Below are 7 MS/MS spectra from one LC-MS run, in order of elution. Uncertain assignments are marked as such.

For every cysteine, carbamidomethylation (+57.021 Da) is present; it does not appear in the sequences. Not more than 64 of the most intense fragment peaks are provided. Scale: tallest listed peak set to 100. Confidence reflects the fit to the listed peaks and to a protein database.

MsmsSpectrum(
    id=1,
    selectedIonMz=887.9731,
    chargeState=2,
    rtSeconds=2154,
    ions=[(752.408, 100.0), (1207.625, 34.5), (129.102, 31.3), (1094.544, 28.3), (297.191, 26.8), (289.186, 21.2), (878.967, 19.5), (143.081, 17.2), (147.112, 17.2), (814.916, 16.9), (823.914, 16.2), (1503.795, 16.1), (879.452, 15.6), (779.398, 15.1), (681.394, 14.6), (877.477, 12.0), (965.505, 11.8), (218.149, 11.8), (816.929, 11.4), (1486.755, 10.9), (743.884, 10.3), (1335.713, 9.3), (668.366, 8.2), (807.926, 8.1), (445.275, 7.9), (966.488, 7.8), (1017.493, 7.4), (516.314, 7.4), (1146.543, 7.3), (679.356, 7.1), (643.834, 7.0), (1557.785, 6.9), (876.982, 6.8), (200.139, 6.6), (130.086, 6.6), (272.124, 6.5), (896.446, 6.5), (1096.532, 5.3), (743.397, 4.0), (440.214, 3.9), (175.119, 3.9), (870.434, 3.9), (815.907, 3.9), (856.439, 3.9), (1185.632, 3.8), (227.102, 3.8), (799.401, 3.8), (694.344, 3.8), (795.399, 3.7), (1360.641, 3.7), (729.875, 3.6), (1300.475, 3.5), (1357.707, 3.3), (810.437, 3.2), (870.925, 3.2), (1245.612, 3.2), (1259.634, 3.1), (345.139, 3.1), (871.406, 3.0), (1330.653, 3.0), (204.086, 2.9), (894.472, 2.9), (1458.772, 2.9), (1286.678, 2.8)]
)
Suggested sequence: AAEPAKIEAVQEAGVAAK plus a sodium ion in place of a proton (+21.982 Da), site not determined
Chance of being right: 0.90
Other possibilities: nothing close
Peak labels:
ion	m/z
y1-H2O	129.102
y1-NH3	130.086
b2	143.081
y1	147.112
y2-H2O	200.139
y2	218.149
internal-EP	227.102
b3	272.124
y3	289.186
internal-PAK	297.191
b5	440.214
y5	445.275
y6	516.314
y13^2	668.366
b7	681.394
b14^2	694.344
y15-H2O^2	743.397
b15^2	743.884
y15^2	752.408
b16^2	779.398
y8	795.399
y16-H2O^2	807.926
b8	810.437
b17^2	814.916
y16^2	816.929
precursor-H2O^2	878.967
precursor-NH3^2	879.452
y9	894.472
y10	965.505
y11	1094.544
y12	1207.625
b12	1259.634
b13	1330.653
y13	1335.713
b15	1486.755
y15	1503.795
b16	1557.785

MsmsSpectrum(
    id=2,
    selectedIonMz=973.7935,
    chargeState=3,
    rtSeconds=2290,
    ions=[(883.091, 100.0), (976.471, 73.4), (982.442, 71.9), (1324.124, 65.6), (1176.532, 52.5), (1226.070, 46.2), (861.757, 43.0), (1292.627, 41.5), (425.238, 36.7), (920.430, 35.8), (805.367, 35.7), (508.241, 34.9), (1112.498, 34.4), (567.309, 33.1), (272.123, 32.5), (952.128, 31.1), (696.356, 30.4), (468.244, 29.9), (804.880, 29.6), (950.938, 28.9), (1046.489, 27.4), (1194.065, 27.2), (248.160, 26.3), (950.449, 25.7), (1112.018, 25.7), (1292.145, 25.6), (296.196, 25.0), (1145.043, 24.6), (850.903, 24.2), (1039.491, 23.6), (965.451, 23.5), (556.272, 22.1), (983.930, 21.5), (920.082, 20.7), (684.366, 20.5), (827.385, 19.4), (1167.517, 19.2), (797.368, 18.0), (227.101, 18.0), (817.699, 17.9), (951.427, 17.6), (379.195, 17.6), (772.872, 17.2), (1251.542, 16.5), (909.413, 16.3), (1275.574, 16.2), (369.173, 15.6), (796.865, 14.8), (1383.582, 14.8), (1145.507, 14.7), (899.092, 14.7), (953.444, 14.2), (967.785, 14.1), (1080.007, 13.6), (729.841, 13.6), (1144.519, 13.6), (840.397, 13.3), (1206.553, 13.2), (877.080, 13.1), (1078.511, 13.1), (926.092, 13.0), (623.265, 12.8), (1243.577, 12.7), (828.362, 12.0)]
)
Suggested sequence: AAEPVVEMKPEEPKMEM(ox)PQKDEMTK with an M+1 precursor
Chance of being right: 0.65
Other possibilities: AAEPVVEMKPEEPKM(ox)EMPQKDEMTK with an M+1 precursor, 0.30
Localization is not certain.
Peak labels, taking the likeliest candidate:
ion	m/z
internal-EP	227.101
y2	248.160
b3	272.123
internal-PVV	296.196
b4	369.173
y3	379.195
internal-EPVV	425.238
b5	468.244
y4	508.241
b6	567.309
y5	623.265
b7	696.356
y13-CH4SO^2	772.872
y13^2	804.880
b8	827.385
y22^3	883.091
precursor-CH4SO^3	952.128
precursor-NH3^3	967.785
y8	976.471
y16^2	982.442
y17^2	1046.489
y18-CH4SO^2	1080.007
y18^2	1112.018
y19-H2O^2	1167.517
y19^2	1176.532
y20-CH4SO^2	1194.065
y20^2	1226.070
b12-H2O	1292.627
y22^2	1324.124
y11	1383.582

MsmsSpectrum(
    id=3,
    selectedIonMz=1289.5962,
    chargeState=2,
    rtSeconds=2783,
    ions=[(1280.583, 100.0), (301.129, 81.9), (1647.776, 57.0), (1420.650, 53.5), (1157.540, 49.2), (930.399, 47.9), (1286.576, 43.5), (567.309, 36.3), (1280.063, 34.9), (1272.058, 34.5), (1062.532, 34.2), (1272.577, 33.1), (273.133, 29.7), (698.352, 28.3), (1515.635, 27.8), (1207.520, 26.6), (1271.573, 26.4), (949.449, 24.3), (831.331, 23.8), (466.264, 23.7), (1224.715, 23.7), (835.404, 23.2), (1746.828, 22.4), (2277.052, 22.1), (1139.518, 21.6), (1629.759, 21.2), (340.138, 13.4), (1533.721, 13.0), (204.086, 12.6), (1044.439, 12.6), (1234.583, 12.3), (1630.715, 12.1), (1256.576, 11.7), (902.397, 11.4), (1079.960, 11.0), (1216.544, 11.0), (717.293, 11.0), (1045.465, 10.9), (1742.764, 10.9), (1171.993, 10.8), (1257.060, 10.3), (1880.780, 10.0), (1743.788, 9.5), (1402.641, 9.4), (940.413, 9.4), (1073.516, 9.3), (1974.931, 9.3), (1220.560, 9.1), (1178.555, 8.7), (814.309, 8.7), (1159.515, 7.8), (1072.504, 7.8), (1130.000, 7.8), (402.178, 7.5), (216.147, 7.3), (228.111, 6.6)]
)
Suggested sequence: HYTSNNNVNIEGGDINHMTFTAK with an M+1 precursor
Chance of being right: 0.99
Other possibilities: nothing close
Peak labels:
ion	m/z
a2	273.133
b2	301.129
b3	402.178
y4	466.264
y5	567.309
y6	698.352
b6	717.293
b7-NH3	814.309
b7	831.331
y7	835.404
b8	930.399
b17^2	940.413
y8	949.449
b9	1044.439
y9	1062.532
b20^2	1130.000
b10-H2O	1139.518
b10	1157.540
b21-NH3^2	1171.993
b22-NH3^2	1207.520
y22^2	1220.560
y11	1234.583
precursor-H2O^2	1280.063
precursor-NH3^2	1280.583
b11	1286.576
y13-H2O	1402.641
y13	1420.650
b14	1515.635
y14	1533.721
y15-H2O	1629.759
y15	1647.776
b16	1742.764
y16	1746.828
y18	1974.931
y21	2277.052

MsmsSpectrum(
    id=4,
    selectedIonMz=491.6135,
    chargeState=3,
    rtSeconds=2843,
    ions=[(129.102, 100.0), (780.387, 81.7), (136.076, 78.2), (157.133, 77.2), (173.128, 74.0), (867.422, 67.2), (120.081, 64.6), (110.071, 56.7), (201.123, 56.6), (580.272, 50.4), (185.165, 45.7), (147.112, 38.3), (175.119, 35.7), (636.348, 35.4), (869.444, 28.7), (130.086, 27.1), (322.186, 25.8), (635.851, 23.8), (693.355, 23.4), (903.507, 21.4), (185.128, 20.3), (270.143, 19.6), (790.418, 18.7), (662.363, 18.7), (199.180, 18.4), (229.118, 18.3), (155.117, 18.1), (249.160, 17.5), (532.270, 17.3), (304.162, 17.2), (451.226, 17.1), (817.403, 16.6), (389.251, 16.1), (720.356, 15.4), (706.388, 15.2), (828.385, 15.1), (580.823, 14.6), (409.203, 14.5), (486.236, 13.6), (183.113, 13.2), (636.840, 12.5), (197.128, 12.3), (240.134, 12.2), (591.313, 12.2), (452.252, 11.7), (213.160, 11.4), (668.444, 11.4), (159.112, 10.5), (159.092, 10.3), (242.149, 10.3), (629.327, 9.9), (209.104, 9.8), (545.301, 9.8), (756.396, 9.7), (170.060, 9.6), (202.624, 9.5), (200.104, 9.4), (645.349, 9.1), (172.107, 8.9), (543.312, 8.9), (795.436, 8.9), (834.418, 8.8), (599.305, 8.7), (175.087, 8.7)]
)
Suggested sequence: ALQASVLQAW(ox)GGKK
Chance of being right: 0.75
Other possibilities: nothing close
Peak labels:
ion	m/z
y1-H2O	129.102
y1-NH3	130.086
y1	147.112
a2	157.133
imm. W	159.092
b2	185.128
y4	389.251
y8^2	452.252
y10^2	545.301
y11^2	580.823
y12-H2O^2	635.851
y12-NH3^2	636.348
y6	662.363
y7	790.418
y8	903.507

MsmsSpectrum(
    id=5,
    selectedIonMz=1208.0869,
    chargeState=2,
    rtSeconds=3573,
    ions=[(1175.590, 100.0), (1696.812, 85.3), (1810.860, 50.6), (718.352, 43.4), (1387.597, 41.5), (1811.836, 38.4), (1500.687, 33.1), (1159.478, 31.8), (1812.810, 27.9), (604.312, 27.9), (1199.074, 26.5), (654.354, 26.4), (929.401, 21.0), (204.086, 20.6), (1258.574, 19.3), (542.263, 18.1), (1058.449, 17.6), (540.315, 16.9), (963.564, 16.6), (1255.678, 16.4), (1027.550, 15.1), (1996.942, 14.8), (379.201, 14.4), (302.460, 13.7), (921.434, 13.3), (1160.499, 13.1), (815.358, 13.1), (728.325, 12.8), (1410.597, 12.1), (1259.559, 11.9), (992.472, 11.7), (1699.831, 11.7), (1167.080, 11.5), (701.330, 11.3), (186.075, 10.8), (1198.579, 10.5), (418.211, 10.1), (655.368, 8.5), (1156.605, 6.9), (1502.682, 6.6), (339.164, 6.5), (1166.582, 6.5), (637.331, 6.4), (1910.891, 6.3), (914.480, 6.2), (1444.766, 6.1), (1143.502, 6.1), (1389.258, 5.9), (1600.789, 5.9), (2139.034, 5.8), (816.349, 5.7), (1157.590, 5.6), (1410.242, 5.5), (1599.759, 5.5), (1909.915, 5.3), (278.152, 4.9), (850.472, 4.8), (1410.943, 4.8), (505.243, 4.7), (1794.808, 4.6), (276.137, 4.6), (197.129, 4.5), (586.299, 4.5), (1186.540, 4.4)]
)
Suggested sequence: KM(ox)AASVNPVIEVTENSGEYTMK with an M+1 precursor
Chance of being right: 0.99
Other possibilities: nothing close
Peak labels:
ion	m/z
internal-PV	197.129
b2	276.137
y2	278.152
y3	379.201
b4	418.211
b5	505.243
b6-CH4SO	540.315
y4	542.263
b6-H2O	586.299
b6	604.312
b7-CH4SO	654.354
b7-NH3	701.330
b7	718.352
y6	728.325
y7	815.358
b9-CH4SO	850.472
b9	914.480
y8	929.401
b10-CH4SO	963.564
b10	1027.550
y9	1058.449
b11	1156.605
y10	1159.478
precursor-H2O^2	1198.579
precursor-NH3^2	1199.074
b12	1255.678
y11	1258.574
y12	1387.597
y13	1500.687
y14	1599.759
y15	1696.812
y16	1810.860
y17	1909.915
y18	1996.942
y20	2139.034

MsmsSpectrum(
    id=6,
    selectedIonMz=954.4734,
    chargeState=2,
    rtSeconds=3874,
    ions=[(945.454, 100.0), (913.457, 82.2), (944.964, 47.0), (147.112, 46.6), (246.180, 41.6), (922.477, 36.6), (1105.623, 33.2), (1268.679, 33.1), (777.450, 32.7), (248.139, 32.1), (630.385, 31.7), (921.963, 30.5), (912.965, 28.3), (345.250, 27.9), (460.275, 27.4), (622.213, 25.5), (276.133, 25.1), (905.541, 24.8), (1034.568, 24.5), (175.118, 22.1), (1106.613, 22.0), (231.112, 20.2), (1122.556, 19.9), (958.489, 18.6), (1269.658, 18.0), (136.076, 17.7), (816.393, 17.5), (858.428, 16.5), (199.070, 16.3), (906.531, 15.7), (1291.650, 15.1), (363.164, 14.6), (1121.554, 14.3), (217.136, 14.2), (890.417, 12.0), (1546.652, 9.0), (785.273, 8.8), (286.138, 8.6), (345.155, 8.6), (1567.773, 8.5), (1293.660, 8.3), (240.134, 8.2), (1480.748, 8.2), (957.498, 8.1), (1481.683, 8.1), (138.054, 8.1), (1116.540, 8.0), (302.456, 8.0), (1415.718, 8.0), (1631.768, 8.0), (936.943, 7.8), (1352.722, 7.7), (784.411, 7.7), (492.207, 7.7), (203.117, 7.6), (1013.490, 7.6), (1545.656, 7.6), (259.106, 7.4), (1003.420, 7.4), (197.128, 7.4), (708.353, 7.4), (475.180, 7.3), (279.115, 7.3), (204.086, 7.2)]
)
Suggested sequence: QFSEM(ox)YAEKFGIDVVK with an M+1 precursor
Chance of being right: 0.99
Other possibilities: nothing close
Peak labels:
ion	m/z
imm. Y	136.076
y1	147.112
y2	246.180
a2	248.139
b2-NH3	259.106
b2	276.133
internal-GID	286.138
b3-H2O	345.155
y3	345.250
b3	363.164
y4	460.275
b4-NH3	475.180
b4	492.207
b5-NH3	622.213
y6	630.385
y7	777.450
b6-NH3	785.273
y14^2	816.393
y8	905.541
precursor-CH4SO^2	921.963
precursor-H2O^2	944.964
precursor-NH3^2	945.454
y10	1105.623
y11	1268.679
y12	1415.718
b13-NH3	1545.656
b13-NH3 iso1	1546.652

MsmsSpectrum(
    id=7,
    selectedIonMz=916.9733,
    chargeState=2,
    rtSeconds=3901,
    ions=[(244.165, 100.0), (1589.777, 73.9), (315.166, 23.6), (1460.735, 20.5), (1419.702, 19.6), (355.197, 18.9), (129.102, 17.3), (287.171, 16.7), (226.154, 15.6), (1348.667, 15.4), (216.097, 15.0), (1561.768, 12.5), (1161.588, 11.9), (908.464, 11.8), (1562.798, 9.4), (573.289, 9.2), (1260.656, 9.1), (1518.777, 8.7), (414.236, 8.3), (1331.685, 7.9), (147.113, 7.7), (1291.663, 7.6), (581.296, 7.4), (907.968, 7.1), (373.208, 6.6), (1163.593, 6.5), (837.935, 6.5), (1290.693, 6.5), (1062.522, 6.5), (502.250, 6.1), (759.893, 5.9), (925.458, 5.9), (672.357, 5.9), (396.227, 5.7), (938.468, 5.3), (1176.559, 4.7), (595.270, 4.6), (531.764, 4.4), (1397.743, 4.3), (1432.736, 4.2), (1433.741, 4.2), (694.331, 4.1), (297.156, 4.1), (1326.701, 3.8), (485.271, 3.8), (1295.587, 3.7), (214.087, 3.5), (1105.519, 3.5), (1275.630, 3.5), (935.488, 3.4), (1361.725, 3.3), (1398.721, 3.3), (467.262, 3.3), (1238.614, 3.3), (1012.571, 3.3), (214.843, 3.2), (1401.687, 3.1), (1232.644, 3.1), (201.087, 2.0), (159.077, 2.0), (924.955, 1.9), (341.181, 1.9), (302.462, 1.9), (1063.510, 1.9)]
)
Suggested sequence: SAGVVAGQEVAAVVAEEPK and a sodium ion in place of a proton (+21.982 Da), position not fixed by the fragments
Chance of being right: 0.90
Other possibilities: nothing close
Peak labels:
ion	m/z
y1-H2O	129.102
y1	147.113
b2	159.077
internal-AE	201.087
b3	216.097
y2-H2O	226.154
y2	244.165
a4	287.171
b4-H2O	297.156
b4	315.166
y3-H2O	355.197
y3	373.208
b5-H2O	396.227
b5	414.236
b6-H2O	467.262
b6	485.271
y4	502.250
y5	573.289
y6	672.357
y15^2	759.893
y17^2	837.935
precursor-H2O^2	907.968
precursor-NH3^2	908.464
y10	1012.571
b12	1062.522
b13	1161.588
y11	1163.593
b14	1260.656
b15	1331.685
y13	1348.667
y14-H2O	1401.687
y14	1419.702
a16	1432.736
a16 iso1	1433.741
b16	1460.735
y15	1518.777
b17	1589.777

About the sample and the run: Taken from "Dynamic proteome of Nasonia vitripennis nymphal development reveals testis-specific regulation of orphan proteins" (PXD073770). Sample source (organism): Nasonia vitripennis. Digestion of the proteins employed trypsin. The mass spectrometer used for acquisition was Q Exactive HF.